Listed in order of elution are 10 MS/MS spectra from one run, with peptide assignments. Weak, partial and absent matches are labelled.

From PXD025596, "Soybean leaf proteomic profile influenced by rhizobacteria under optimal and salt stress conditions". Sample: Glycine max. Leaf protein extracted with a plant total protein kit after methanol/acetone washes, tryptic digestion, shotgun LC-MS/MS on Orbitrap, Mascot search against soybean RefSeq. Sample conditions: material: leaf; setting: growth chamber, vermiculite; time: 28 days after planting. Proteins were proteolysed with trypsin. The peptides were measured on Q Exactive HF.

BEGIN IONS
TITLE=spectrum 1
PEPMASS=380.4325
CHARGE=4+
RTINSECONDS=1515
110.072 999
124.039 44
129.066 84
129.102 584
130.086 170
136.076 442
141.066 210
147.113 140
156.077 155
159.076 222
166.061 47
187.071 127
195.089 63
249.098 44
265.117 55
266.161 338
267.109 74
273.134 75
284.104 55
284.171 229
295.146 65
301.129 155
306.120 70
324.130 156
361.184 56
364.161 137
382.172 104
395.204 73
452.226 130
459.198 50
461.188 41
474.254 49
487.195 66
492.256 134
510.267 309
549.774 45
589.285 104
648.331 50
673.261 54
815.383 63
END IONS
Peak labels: 110.072 = imm. H, 129.066 = b2, 129.102 = y1-H2O, 130.086 = y1-NH3, 136.076 = imm. Y, 147.113 = y1, 159.076 = int(GE-CO), 187.071 = int(GE), 195.089 = int(HG), 249.098 = int(EH-H2O), 266.161 = y2-H2O, 267.109 = int(EH), 273.134 = int(YH-CO), 284.171 = y2, 301.129 = int(YH), 306.120 = int(HGE-H2O), 324.130 = int(HGE), 364.161 = int(PEH), 395.204 = y3-H2O, 452.226 = int(GEHK), 461.188 = int(HGEH), 487.195 = int(GEYH), 492.256 = y4-H2O, 510.267 = y4, 549.774 = y9²⁺
Top hit: AGEYHGEHKPEHK
P(correct): 0.90
Other candidates: none in contention
Bond coverage: 5 of 12

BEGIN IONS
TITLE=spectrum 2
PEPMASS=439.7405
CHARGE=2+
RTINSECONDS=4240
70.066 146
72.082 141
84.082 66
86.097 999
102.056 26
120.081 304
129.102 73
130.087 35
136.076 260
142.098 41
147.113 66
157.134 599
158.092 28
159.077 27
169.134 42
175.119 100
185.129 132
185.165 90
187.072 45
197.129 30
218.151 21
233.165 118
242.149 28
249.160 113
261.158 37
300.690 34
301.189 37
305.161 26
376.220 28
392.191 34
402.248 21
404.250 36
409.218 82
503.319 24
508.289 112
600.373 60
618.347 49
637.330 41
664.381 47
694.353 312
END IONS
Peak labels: 72.082 = imm. V, 86.097 = imm. L/I, 102.056 = imm. E, 120.081 = imm. F, 157.134 = a2, 158.092 = y1-NH3, 159.077 = int(GE-CO), 175.119 = y1, 185.129 = b2, 187.072 = int(GE), 242.149 = b3, 305.161 = y2-NH3, 392.191 = y3-NH3, 409.218 = y3, 508.289 = y4, 637.330 = y5, 694.353 = y6
Top hit: ALGEVSFR
P(correct): 0.99
Other candidates: none in contention
Bond coverage: 5 of 7

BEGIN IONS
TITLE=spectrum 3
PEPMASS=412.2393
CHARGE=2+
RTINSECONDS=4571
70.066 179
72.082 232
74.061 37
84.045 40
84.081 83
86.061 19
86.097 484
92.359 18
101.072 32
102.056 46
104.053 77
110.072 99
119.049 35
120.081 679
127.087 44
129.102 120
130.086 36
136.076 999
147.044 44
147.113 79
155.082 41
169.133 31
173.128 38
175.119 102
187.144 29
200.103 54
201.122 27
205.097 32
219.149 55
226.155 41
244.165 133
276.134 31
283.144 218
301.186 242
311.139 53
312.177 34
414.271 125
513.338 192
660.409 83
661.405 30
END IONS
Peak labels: 70.066 = imm. P, 72.082 = imm. V, 84.081 = imm. K-NH3, 86.097 = imm. L/I, 120.081 = imm. F, 127.087 = int(GP-CO), 129.102 = y1-H2O, 130.086 = y1-NH3, 136.076 = imm. Y, 147.113 = y1, 155.082 = int(GP), 226.155 = y2-H2O, 244.165 = y2, 283.144 = a2, 301.186 = y3, 311.139 = b2, 414.271 = y4, 513.338 = y5, 660.409 = y6
Top hit: YFVLGPK
P(correct): 0.99
Other candidates: none in contention
Bond coverage: 6 of 6

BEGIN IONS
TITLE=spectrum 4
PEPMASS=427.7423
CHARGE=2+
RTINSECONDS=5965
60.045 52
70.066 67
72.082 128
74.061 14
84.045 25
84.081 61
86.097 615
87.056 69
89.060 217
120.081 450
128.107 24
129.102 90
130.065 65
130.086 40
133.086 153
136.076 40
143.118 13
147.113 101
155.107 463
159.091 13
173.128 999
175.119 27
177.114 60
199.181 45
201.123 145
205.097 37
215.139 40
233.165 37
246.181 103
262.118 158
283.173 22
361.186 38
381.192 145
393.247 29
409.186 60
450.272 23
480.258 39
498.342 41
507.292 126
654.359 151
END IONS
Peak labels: 60.045 = a1, 72.082 = imm. V, 84.081 = imm. K-NH3, 86.097 = imm. L/I, 120.081 = imm. F, 129.102 = y1-H2O, 130.086 = y1-NH3, 147.113 = y1, 173.128 = a2, 201.123 = b2, 205.097 = int(FG), 246.181 = y2, 262.118 = int(FGG), 361.186 = int(GGFV), 393.247 = y3, 409.186 = int(FGGF), 450.272 = y4, 507.292 = y5, 654.359 = y6
Top hit: SLFGGFVK
P(correct): 0.99
Other candidates: none in contention
Bond coverage: 6 of 7

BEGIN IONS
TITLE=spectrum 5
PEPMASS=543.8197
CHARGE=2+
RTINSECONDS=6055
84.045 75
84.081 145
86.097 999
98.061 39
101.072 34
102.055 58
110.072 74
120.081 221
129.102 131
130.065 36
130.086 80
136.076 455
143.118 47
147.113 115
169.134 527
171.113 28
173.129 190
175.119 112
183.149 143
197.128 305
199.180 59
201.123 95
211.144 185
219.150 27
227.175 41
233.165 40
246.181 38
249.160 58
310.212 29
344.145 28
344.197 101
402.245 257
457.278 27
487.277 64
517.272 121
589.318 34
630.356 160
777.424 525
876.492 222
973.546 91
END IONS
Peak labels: 86.097 = imm. L/I, 120.081 = imm. F, 143.118 = int(GI-CO), 169.134 = int(PV-CO), 171.113 = int(GI), 175.119 = y1, 183.149 = a2, 197.128 = int(PV), 211.144 = b2, 310.212 = b3, 344.197 = int(PVF), 402.245 = y4, 457.278 = b4, 487.277 = y9²⁺, 517.272 = y5, 630.356 = y6, 777.424 = y7, 876.492 = y8, 973.546 = y9
Top hit: IPVFLDGGIR
P(correct): 0.99
Other candidates: none in contention
Bond coverage: 7 of 9

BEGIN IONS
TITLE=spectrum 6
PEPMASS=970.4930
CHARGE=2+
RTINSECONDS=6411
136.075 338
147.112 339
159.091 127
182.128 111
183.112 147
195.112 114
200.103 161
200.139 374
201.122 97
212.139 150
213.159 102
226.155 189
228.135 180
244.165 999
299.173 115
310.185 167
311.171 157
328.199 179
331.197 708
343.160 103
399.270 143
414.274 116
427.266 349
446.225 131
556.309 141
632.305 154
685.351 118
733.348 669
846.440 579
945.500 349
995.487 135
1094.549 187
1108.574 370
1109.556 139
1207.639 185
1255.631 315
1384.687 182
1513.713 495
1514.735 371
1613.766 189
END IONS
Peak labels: 136.075 = imm. Y, 147.112 = y1, 159.091 = imm. W, 182.128 = b2-H2O, 183.112 = b2-NH3, 200.103 = int(AQ), 200.139 = b2, 213.159 = int(VI), 226.155 = y2-H2O, 228.135 = int(QV), 244.165 = y2, 299.173 = int(AQV), 310.185 = b3-H2O, 311.171 = b3-NH3, 328.199 = b3, 331.197 = y3, 399.270 = a4, 427.266 = b4, 446.225 = y4, 556.309 = b5, 632.305 = y5, 685.351 = b6, 733.348 = y6, 846.440 = y7, 945.500 = y8, 995.487 = b8, 1094.549 = b9, 1108.574 = y9, 1207.639 = b10, 1255.631 = y10, 1384.687 = y11, 1513.713 = y12
Top hit: KAQVEEFYVITWDSPK
P(correct): 0.98
Other candidates: none in contention
Bond coverage: 14 of 15

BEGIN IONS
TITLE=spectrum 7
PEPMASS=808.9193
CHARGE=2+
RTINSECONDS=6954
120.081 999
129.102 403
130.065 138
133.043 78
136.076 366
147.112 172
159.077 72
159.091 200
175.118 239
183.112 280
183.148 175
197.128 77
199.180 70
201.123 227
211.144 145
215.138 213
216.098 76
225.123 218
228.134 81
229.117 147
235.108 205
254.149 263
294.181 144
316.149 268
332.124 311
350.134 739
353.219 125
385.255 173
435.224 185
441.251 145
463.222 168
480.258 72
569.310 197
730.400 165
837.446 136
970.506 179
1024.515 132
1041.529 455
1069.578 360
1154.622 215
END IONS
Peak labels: 120.081 = imm. F, 129.102 = y1-H2O, 147.112 = y1, 201.123 = int(DL-CO), 216.098 = int(NT), 228.134 = int(VQ), 229.117 = int(DL), 235.108 = b2, 294.181 = y2, 316.149 = int(SDL), 332.124 = b3-H2O, 350.134 = b3, 435.224 = a4, 441.251 = y3, 463.222 = b4, 569.310 = y4, 970.506 = y8, 1024.515 = y9-NH3, 1041.529 = y9, 1154.622 = y10
Top hit: FSDLLANTSVQFFK
P(correct): 0.99
Other candidates: none in contention
Bond coverage: 9 of 13

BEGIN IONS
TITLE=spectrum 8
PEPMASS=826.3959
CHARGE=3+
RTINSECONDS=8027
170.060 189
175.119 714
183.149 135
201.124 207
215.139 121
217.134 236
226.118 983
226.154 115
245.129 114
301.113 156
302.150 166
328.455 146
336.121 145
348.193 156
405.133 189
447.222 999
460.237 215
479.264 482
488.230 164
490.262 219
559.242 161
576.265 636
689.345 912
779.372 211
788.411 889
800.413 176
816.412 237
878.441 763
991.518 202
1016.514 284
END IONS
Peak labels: 217.134 = int(PF-CO), 245.129 = int(PF), 301.113 = int(GQD), 302.150 = int(PFG), 336.121 = b3, 348.193 = int(SFL), 447.222 = y4, 488.230 = int(PFGW), 559.242 = y5-NH3, 576.265 = y5, 689.345 = y6, 788.411 = y7, 816.412 = y14²⁺
Top hit: DGYSFLYPFGWQEVVIEGQDK
P(correct): 0.90
Other candidates: none in contention
Bond coverage: 6 of 20

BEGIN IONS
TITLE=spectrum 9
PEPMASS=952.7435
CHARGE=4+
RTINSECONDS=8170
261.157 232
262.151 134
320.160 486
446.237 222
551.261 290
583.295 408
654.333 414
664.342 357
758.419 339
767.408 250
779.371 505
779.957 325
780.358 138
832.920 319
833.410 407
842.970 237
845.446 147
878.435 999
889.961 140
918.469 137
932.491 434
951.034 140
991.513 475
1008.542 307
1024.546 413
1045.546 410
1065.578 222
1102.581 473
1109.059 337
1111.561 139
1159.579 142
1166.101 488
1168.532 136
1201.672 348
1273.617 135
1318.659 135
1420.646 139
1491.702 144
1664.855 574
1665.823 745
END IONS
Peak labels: 261.157 = y3, 446.237 = y5, 583.295 = y6, 654.333 = y7, 767.408 = y8, 842.970 = b15²⁺, 1024.546 = b18²⁺, 1065.578 = b19-NH3²⁺, 1102.581 = b20²⁺, 1159.579 = b31³⁺, 1273.617 = y12, 1420.646 = y13, 1491.702 = y14
Top hit: VIIVDHVLRPEGNELFTDVGIAFDMM[Oxidation]LLAHNAGGK
P(correct): 0.50
Other candidates: VIIVDHVLRPEGNELFTDVGIAFDM[Oxidation]MLLAHNAGGK 0.40

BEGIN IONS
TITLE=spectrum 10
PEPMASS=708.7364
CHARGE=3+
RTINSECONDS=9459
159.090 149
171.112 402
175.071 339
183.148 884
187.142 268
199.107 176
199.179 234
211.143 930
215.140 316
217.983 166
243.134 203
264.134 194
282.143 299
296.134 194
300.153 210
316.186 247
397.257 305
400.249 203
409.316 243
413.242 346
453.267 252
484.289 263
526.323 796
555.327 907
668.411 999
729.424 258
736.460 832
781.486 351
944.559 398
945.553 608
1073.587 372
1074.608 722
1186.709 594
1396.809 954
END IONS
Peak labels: 175.071 = a2, 296.134 = int(ASH), 316.186 = int(TTI), 397.257 = y3, 413.242 = int(PTTI), 484.289 = y4, 526.323 = int(PTTIL), 555.327 = y5, 668.411 = y6, 729.424 = int(PIIEYL), 944.559 = y8
Top hit: DSPTTILPIIEYLIASHIK
P(correct): 0.90
Other candidates: none in contention
Bond coverage: 5 of 18